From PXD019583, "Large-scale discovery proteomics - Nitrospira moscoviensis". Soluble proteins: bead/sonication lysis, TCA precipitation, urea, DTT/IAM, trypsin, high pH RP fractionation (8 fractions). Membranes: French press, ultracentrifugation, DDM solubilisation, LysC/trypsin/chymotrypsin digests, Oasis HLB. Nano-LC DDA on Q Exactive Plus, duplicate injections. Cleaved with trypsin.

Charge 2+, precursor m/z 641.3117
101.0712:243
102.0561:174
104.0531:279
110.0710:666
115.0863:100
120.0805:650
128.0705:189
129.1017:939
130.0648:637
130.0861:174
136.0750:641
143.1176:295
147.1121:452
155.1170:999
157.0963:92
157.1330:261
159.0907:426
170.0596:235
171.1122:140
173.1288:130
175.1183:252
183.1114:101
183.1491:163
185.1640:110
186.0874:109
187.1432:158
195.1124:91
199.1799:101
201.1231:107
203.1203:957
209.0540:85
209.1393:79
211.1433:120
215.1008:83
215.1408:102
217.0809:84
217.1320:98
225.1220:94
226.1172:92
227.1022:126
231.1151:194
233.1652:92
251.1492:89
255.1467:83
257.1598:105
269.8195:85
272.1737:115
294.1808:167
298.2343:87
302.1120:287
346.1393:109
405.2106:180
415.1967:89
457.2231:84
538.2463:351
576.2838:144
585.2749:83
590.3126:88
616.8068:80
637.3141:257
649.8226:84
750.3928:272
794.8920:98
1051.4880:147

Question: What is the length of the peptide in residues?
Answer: 10 residues in total.

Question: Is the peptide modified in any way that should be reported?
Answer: No, none.

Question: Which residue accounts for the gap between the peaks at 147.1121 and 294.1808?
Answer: Gap: 147.0687 | Match: phenylalanine (F) | Residue mass: 147.0684

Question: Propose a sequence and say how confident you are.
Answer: VMDWLVDEFK - very high, 99%

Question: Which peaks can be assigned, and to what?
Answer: imm. M = 104.0531, imm. F = 120.0805, y1-H2O+ = 129.1017, y1-NH3+ = 130.0861, y1+ = 147.1121, imm. W = 159.0907, a2+ = 203.1203, b2+ = 231.1151, y2+ = 294.1808, b3+ = 346.1393, y3-H2O+ = 405.2106, internal DWL = 415.1967, internal LVDE = 457.2231, y4+ = 538.2463, y5+ = 637.3141, y6+ = 750.3928, y8+ = 1051.4880

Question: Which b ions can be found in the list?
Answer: b2 and b3.